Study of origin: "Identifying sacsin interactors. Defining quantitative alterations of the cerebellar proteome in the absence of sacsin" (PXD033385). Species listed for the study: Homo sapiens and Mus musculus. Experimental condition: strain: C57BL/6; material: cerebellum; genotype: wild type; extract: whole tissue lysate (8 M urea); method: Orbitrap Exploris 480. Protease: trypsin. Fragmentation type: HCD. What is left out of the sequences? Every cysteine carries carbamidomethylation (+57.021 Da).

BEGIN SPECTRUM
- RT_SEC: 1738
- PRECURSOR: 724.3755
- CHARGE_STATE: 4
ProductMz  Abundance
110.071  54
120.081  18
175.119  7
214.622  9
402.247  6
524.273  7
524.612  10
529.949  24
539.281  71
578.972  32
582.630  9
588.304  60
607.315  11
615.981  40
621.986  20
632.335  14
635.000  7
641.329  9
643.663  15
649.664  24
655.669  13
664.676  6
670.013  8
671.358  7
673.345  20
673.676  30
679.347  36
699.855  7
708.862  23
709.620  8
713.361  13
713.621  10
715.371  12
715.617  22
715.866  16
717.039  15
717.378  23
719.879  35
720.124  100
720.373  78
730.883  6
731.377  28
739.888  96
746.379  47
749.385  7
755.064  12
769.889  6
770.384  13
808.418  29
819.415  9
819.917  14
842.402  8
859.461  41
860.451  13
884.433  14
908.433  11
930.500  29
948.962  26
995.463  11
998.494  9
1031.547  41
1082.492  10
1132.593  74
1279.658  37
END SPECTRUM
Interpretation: RRDQQQRPLYHHFTTAINTENIR 0.99
Formula: C124H196N44O37; Calculated monoisotopic mass: 2893.4808 Da; Share of listed intensity explained: 68%; Source protein: Guanine nucleotide-binding protein subunit alpha-13 (Gna13, P27601); Position in protein: 334-356; Residues whose order the peaks leave open: R1-D3, Q4-Y10, T19-E20, N21-I22
Identified fragments: {"720.124": "parent-NH3++++", "739.888": "b11++", "720.373": "parent-NH3++++ isotope", "1132.593": "y10", "539.281": "b12+++", "588.304": "b13+++", "110.071": "imm(H)", "746.379": "y6", "859.461": "y7", "1031.547": "y9", "1279.658": "y11", "679.347": "b16+++", "719.879": "parent-H2O++++", "930.500": "y8", "808.418": "b12++", "731.377": "b11-NH3++", "708.862": "y12++", "717.378": "b17+++ isotope", "621.986": "b14+++", "120.081": "imm(F)", "717.039": "b17+++", "632.335": "y5", "655.669": "b15+++", "755.064": "b18+++", "214.622": "b3++", "671.358": "b10++", "175.119": "y1", "699.855": "y12-H2O++", "730.883": "b11-H2O++", "402.247": "y3"}